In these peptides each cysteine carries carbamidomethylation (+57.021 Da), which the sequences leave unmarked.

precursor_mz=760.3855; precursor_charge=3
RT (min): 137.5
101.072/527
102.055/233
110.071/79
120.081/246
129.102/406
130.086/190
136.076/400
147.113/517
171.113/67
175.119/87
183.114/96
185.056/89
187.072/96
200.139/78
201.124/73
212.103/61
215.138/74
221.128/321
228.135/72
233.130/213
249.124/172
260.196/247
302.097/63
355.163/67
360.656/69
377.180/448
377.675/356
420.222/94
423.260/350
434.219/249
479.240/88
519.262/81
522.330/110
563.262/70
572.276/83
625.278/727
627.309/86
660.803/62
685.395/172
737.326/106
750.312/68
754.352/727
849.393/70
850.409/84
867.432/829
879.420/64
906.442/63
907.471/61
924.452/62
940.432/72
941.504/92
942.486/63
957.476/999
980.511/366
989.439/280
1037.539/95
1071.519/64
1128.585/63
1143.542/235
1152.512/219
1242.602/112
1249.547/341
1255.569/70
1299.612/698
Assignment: NPQREEIIGN(+0.98)GEQQYVYLK [0.80]; alternatively NPQREEIIGNGEQ(+0.98)QYVYLK [0.10]; alternatively NPQREEIIGNGEQQ(+0.98)YVYLK [0.10]
The fragments leave the site open.
Protein: Endoribonuclease LACTB2 (LACTB2, Q53H82) | Organism: Homo sapiens
Interpreted peaks (best match): imm(Q) at 101.072, imm(E) at 102.055, y1-H2O at 129.102, y1-NH3 at 130.086, imm(Y) at 136.076, y1 at 147.113, int. IG at 171.113, int. GE at 187.072, b2 at 212.103, y2 at 260.196, int. N(+0.98)GE at 302.097, b6 2+ at 377.675, y3 at 423.260, b7 2+ at 434.219, b4-NH3 at 479.240, y4 at 522.330, b12-H2O 2+ at 660.803, y5 at 685.395, b6-NH3 at 737.326, b6 at 754.352, b7-NH3 at 850.409, b7 at 867.432, b15 2+ at 879.420, y7 at 941.504, b8 at 980.511, b9 at 1037.539, y10 at 1242.602, y11 at 1299.612

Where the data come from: The sample was taken from Homo sapiens. The sample: material: cell line; strain: TOV112D. The digesting enzyme was trypsin. The fragments were produced by HCD.